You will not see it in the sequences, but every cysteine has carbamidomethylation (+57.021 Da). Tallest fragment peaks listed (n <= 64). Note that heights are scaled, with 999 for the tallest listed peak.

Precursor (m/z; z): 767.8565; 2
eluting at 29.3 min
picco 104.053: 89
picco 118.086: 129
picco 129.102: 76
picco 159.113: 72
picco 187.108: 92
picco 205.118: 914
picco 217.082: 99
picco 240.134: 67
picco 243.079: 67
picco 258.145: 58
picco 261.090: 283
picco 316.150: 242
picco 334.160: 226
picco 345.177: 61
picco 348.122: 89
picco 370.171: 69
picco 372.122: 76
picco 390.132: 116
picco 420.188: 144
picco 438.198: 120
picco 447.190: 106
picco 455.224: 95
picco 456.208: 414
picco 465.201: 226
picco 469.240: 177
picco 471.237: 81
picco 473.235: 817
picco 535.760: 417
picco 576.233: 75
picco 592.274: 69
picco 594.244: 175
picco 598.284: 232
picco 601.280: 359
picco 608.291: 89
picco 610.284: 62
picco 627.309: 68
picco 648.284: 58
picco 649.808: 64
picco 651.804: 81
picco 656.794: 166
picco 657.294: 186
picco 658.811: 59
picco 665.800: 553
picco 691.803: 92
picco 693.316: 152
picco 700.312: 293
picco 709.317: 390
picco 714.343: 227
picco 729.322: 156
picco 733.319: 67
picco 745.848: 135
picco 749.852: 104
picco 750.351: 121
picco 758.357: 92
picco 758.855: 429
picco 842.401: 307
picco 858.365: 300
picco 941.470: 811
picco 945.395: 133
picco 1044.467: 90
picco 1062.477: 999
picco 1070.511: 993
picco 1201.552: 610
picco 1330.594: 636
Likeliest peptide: KESQPGSGAVEMESV [99%]
Molecular formula: C62H103N17O26S; Explained intensity: 85%; Cleavages seen: 11 of 14; Order not fixed by the main ion series: K1-E2, P5-G6, G8-A9
What each peak is: Imm-M = 104.053, y(1) = 118.086, y(2)-H2O = 187.108, y(2) = 205.118, internal-ES = 217.082, b(2)-H2O = 240.134, internal-EM-H2O = 243.079, b(2) = 258.145, internal-EM = 261.090, y(3)-H2O = 316.150, y(3) = 334.160, b(3) = 345.177, internal-MES = 348.122, internal-SQPG = 370.171, internal-EME-H2O = 372.122, internal-EME = 390.132, y(4)-H2O = 447.190, b(4)-H2O = 455.224, b(4)-NH3 = 456.208, y(4) = 465.201, internal-PGSGAV = 469.240, b(10)++ = 471.237, b(4) = 473.235, b(11)++ = 535.760, y(5)-H2O = 576.233, b(12)-H2O++ = 592.274, y(5) = 594.244, b(12)++ = 601.280, b(6)-NH3 = 610.284, b(6) = 627.309, b(13)-H2O++ = 656.794, b(13)-NH3++ = 657.294, b(13)++ = 665.800, y(6) = 693.316, b(14)-H2O++ = 700.312, b(14)++ = 709.317, b(7) = 714.343, precursor-H2O++ = 758.855, b(9) = 842.401, b(10) = 941.470, y(11)-H2O = 1044.467, y(11) = 1062.477, b(11) = 1070.511, b(12) = 1201.552, b(13) = 1330.594

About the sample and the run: Sample details: run type: standard. Fragmentation mode: HCD. No biological sample was used; the peptides were synthesised.